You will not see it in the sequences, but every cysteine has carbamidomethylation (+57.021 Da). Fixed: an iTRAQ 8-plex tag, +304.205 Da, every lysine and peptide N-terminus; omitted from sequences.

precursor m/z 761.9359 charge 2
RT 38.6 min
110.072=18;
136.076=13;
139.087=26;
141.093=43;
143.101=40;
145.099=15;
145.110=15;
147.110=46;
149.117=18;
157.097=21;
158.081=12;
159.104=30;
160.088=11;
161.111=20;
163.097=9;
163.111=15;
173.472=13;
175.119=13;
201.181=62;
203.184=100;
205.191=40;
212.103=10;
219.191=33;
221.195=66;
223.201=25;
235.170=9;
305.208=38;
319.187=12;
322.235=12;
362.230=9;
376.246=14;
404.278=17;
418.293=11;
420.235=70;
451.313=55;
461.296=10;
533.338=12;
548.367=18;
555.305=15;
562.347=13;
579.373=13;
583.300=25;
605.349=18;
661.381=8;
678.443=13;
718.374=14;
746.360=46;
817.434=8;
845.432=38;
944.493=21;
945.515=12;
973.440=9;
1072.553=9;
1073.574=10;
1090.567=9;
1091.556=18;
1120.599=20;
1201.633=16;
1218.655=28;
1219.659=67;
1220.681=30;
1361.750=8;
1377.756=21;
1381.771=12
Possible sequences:
* DYYVVQK 99%
Theoretical neutral mass: 1521.8653 Da; Precursor error: -5.3 ppm; Cleavages seen: 6 of 6; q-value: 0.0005; Precursor neutral mass: 1521.857 Da
Fragment assignments: 136.076 = Y immonium, 305.208 = tag ion, 420.235 = b1, 451.313 = y1, 555.305 = a2, 562.347 = y2-NH3, 579.373 = y2, 583.300 = b2, 678.443 = y3, 718.374 = a3, 746.360 = b3, 817.434 = a4, 845.432 = b4, 944.493 = b5, 1072.553 = b6

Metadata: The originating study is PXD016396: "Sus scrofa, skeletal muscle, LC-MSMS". The sample was taken from Sus scrofa domesticus. Experimental condition: run type: fraction series; strain: Duroc x Landrace x Large White crossbred; material: longissimus dorsi skeletal muscle; multiplexed diets: control (1.31% lysine), lysine deficiency (0.83% lysine), lysine rescue, pooled reference; fraction: 12. Proteolytic enzyme: trypsin. Acquisition: HCD on Orbitrap Fusion.